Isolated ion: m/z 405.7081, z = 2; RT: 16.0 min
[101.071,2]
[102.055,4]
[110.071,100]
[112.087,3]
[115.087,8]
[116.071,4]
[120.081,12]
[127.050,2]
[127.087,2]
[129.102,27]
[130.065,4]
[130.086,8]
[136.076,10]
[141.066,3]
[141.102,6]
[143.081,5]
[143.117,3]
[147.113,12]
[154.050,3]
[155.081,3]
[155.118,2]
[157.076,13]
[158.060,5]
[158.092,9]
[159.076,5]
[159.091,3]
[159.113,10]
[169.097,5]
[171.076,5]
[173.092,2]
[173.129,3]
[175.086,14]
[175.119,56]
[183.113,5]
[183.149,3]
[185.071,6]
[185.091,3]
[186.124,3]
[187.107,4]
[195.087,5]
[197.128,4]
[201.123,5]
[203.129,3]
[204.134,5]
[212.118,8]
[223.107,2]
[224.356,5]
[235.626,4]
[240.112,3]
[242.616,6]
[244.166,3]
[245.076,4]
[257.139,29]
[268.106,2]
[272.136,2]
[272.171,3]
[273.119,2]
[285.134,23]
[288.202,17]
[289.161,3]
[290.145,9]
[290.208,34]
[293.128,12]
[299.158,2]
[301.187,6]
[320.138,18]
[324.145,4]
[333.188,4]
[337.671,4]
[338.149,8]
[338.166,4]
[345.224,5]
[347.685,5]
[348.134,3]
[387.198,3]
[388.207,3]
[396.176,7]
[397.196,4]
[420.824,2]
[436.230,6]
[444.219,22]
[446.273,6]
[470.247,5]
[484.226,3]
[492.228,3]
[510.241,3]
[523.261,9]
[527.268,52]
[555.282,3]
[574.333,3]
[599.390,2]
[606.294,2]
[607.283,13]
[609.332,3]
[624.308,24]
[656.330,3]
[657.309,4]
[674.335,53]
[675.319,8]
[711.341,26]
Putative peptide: VSTSFNR [0.99]
Modifications: none; Explained intensity: 21%
Interpreted peaks: 112.09 (imm(R-NH3)) | 120.08 (imm(F)) | 158.09 (y1-NH3) | 159.11 (a2) | 169.10 (b2-H2O) | 175.12 (y1) | 187.11 (b2) | 272.14 (y2-NH3) | 289.16 (y2) | 397.20 (p-NH3²⁺) | 436.23 (y3) | 523.26 (y4) | 606.29 (y5-H2O) | 607.28 (y5-NH3) | 624.31 (y5) | 711.34 (y6)

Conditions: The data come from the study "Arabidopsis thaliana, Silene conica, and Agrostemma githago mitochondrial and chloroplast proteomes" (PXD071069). Sample details: organism: Arabidopsis thaliana; strain: Col-0; material: purified chloroplasts from rosette leaves; time: about 9 weeks after sowing; medium: potting mix, short day (10 h light); extract: PreOmics iST lysis, S-trap tryptic digest. The digestion used trypsin. MS2 spectra: HCD, acquired on Q Exactive HF.